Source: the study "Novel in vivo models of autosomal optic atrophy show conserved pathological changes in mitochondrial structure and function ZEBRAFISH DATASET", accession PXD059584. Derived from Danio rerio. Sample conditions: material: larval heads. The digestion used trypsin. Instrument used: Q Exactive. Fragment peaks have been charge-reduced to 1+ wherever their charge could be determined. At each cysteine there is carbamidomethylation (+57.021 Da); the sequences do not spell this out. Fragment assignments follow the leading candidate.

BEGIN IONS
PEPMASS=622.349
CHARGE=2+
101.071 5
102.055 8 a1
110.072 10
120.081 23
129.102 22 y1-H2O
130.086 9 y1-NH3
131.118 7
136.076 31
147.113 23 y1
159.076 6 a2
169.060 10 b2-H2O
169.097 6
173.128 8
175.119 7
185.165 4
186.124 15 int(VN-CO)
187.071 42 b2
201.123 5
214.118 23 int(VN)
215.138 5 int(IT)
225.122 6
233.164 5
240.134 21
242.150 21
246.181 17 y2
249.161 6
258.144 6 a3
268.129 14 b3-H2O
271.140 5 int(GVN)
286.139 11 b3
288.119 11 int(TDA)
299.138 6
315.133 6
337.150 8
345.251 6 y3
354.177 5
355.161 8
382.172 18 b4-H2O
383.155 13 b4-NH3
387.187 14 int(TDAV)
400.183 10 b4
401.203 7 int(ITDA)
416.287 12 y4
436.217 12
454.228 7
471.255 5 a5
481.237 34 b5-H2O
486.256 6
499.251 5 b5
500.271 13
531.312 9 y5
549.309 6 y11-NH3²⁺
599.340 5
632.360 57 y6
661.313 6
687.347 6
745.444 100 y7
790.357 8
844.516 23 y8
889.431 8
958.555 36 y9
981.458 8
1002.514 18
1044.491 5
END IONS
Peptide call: EGVNVITDAVVK [confident, 99%]
PTMs: none
Bond coverage: 10 of 11
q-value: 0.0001
Protein's organism: Danio rerio
Observed mass: 1242.683 Da
Residues whose order the peaks leave open: E1-G2